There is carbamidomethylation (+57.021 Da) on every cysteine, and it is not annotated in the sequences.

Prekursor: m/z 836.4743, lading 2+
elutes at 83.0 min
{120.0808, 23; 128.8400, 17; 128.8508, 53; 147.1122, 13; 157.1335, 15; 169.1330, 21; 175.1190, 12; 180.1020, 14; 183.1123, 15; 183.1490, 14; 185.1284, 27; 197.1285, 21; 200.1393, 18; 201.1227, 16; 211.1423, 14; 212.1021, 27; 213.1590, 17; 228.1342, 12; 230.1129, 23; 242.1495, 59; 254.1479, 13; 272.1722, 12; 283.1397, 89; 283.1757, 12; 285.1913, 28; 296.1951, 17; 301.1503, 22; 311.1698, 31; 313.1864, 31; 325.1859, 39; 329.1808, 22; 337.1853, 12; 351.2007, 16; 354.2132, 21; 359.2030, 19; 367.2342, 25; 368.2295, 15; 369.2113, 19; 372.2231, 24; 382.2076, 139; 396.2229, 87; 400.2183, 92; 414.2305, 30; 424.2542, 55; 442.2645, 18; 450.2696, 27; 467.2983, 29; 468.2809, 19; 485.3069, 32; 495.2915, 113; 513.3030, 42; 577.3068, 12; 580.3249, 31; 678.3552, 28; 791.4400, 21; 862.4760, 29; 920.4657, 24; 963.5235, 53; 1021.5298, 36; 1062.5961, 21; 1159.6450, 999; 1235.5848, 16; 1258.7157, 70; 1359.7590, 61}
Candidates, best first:
#1 IAGATVPVTAITFASPR, secure, 99%
Modified residues: none | Chemical formula: C76H126N20O22 | Calculated mass: 1670.9356 Da | Precursor mass error: -0.9 ppm | Protein match: Phospholipase A1 (AXG93_223s1230, A0A176W5H7) | Protein positions: 390-406 | Species: Marchantia polymorpha | Precursor neutral mass: 1670.934 Da | Residues whose order the peaks leave open: I1-A2, F13-A14
Peak labels: F immonium 120.0808, a2+ 157.1335, internal VP-CO 169.1330, y1+ 175.1190, internal TV-H2O 183.1123, b2+ 185.1284, internal VP 197.1285, internal TV 201.1227, internal GAT-H2O 212.1021, internal GAT 230.1129, b3+ 242.1495, y2+ 272.1722, a4+ 285.1913, internal VPV 296.1951, internal AGAT 301.1503, b4+ 313.1864, internal GATV 329.1808, y3+ 359.2030, internal ATVP 369.2113, b5-H2O+ 396.2229, b5+ 414.2305, a6+ 485.3069, b6-H2O+ 495.2915, b6+ 513.3030, y5+ 577.3068, y11++ 580.3249, y6+ 678.3552, y7+ 791.4400, y8+ 862.4760, y9+ 963.5235, y10+ 1062.5961, y11+ 1159.6450, y12+ 1258.7157, y13+ 1359.7590

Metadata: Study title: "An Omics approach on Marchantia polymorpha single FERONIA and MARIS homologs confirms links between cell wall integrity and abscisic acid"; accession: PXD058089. Sample from Marchantia polymorpha. Recorded for this sample: run type: fraction series; material: thallus with rhizoids; pooled conditions: Tak-1, Tak-2, Mpfer-1, Mpmri-1; extract: strong cation exchange fractionation; fraction: SCX fraction 6. Cleaved with trypsin. How were the spectra acquired? On Q Exactive Plus, using HCD.